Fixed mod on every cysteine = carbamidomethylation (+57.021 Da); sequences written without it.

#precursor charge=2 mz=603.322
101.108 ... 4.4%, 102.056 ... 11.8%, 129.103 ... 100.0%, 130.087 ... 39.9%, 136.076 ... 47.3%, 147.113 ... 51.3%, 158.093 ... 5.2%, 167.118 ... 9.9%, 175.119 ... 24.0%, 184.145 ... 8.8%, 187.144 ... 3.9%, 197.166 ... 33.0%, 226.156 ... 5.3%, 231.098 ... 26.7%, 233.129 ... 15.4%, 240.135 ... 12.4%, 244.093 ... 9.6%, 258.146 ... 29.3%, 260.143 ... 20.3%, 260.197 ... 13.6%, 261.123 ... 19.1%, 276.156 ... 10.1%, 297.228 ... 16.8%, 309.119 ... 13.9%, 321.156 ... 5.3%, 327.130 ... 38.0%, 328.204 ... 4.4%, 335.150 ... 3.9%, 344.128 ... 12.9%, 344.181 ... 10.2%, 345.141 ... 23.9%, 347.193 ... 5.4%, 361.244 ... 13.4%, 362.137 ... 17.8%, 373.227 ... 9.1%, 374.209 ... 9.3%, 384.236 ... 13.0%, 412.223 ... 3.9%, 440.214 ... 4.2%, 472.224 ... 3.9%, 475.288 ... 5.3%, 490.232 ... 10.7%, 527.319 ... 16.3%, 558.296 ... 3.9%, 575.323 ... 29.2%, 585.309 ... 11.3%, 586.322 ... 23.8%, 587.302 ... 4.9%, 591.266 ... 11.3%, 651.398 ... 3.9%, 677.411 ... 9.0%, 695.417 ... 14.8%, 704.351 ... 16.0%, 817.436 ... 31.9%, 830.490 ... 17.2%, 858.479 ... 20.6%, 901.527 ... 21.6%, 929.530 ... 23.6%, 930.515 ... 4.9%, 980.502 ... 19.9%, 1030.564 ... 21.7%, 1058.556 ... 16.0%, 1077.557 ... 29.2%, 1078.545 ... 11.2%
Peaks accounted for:
* 175.12 = y1 +R
* 335.15 = y2 +C
* 591.27 = y4 +QQ
* 704.35 = y5 +I
* 817.44 = y6 +L
* 980.50 = y7 +Y
* 1077.56 = y8 +P
* 226.16 = b2 +KP
* 158.09 = y1-NH3
* 101.11 = a1
* 136.08 = imm. Y
Shortlist:
* KPYLIQQCR 0.90
Molecular formula: C53H88N16O14S; Monoisotopic mass: 1204.6387 Da; Intensity explained: 18%; Bonds covered: 7 of 8; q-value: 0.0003; Taxon: Neurospora crassa; Observed mass: 1204.629 Da

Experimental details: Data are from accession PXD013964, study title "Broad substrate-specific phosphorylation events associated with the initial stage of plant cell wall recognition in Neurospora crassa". The sample derives from Neurospora crassa. Conditions of this sample: strain: FGSC 2489; genotype: wild type; medium: Vogel's salts, pre-grown on 2% sucrose; treatment: cellobiose; dose: 0.5%; time: 2 minute. Digestion: trypsin. The peptides were measured on Q Exactive.